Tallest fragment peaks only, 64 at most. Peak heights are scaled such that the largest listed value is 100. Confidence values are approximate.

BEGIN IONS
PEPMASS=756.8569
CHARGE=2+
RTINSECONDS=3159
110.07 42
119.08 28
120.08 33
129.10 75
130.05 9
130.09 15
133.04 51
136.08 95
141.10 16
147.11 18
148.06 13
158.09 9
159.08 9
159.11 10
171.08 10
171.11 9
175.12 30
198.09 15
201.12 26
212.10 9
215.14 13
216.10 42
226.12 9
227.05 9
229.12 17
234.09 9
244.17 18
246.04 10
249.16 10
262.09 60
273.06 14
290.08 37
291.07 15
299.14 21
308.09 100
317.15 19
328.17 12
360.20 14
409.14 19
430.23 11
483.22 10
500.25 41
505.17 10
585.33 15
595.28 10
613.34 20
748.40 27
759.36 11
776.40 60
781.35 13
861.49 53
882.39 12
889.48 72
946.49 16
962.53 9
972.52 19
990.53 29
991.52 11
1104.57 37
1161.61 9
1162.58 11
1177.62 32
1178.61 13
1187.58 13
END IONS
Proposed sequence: IDRDIYLTNTC[+57.0215]E, probability 99%
Formula: C63H101N17O24S | Calculated mass: 1511.6926 Da | Precursor error: +4.4 ppm | Explained intensity: 62% | Bonds covered: 9 of 11 | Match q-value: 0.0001 | Taxon: Kuenenia stuttgartiensis
Assigned peaks:
130.05  y1-H2O
133.04  imm. C(cam)
136.08  imm. Y
148.06  y1
198.09  int(TN-H2O)
201.12  a2
215.14  int(LT)
216.10  int(TN)
229.12  b2
234.09  int(TC[+57.0215]-CO)
262.09  int(TC[+57.0215])
290.08  y2-H2O
299.14  int(TNT-H2O)
308.09  y2
317.15  int(TNT)
409.14  y3
430.23  int(LTNT)
483.22  b4-NH3
500.25  b4
505.17  y4-H2O
613.34  b5
748.40  a6
776.40  b6
861.49  a7
889.48  b7
962.53  a8
972.52  b8-H2O
990.53  b8
1104.57  b9

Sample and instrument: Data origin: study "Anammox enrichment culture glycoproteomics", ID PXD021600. Species in the dataset: Candidatus Kuenenia stuttgartensis and Candidatus Brocadia sapporoensis. The sample: material: enrichment culture biomass. Cleavage enzyme: trypsin. Data were collected with HCD fragmentation on Q Exactive.